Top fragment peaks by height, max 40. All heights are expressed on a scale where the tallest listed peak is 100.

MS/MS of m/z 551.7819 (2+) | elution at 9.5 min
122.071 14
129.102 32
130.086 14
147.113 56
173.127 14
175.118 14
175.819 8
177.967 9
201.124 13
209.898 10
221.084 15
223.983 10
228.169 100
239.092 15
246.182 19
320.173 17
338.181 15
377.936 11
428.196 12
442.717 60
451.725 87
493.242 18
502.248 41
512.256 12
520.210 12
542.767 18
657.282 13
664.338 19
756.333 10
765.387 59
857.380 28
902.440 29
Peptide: VTHTSEMAVK (99%)
Modifications: none
Chemical formula: C46H79N13O16S
Theoretical neutral mass: 1101.5488 Da
Precursor mass error: +0.4 ppm
Share of listed intensity explained: 77%
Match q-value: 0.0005
Species: Equus caballus
Residues whose order the peaks leave open: S5-A8
Fragment ions: 129.10: y1-H2O; 130.09: y1-NH3; 147.11: y1; 173.13: a2; 201.12: b2; 228.17: y2-H2O; 246.18: y2; 320.17: b3-H2O; 338.18: b3; 442.72: y8-H2O++; 451.73: y8++; 493.24: y9-H2O++; 502.25: y9++; 664.34: y6; 765.39: y7; 857.38: b8; 902.44: y8

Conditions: Source organism: Equus caballus. Paired proteomic comparison of seminal plasma and spermatozoa fractions obtained from the same ejaculates of adult stallions. The aim is to compare abundance-based functional specialization between the two semen compartments. Sample details: material: spermatozoa (semen pellet). Peptides were produced with trypsin as the protease. The fragmentation method was HCD, and the measurements were made on Q Exactive HF.